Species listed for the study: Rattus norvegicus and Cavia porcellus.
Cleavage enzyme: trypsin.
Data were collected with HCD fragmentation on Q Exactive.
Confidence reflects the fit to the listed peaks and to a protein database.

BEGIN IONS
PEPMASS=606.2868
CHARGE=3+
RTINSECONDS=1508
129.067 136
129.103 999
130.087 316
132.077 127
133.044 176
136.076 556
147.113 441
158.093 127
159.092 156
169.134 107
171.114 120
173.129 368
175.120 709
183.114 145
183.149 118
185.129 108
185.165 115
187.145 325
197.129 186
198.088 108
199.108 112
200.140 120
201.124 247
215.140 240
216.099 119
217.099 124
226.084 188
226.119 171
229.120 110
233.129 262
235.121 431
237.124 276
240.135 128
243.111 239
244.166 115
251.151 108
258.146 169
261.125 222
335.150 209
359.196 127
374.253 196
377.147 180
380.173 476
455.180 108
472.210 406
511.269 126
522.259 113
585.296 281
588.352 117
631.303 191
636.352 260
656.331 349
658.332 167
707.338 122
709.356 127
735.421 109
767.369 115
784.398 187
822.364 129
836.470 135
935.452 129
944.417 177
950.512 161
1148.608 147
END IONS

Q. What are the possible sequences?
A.
#1 HPYLFSQC[+57.0215]QAIHC[+57.0215]R, 99%

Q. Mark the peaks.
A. 133.044 is Imm-C(cam), 136.076 is Imm-Y, 158.093 is y_1-NH3+, 175.120 is y_1+, 235.121 is b_2+, 335.150 is y_2+, 380.173 is b_3-H2O+, 455.180 is y_3-NH3+, 472.210 is y_3+, 511.269 is b_4+, 585.296 is y_4+, 656.331 is y_5+, 658.332 is b_5+, 767.369 is y_6-NH3+, 784.398 is y_6+, 944.417 is y_7+

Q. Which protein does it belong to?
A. Leukotriene A-4 hydrolase (Lta4h, P30349, Rattus norvegicus), residues 129 to 142; it is shared, with other genes numbering 1.

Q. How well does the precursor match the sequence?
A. Calculation gives m/z 606.2839, hence an error of +4.9 ppm.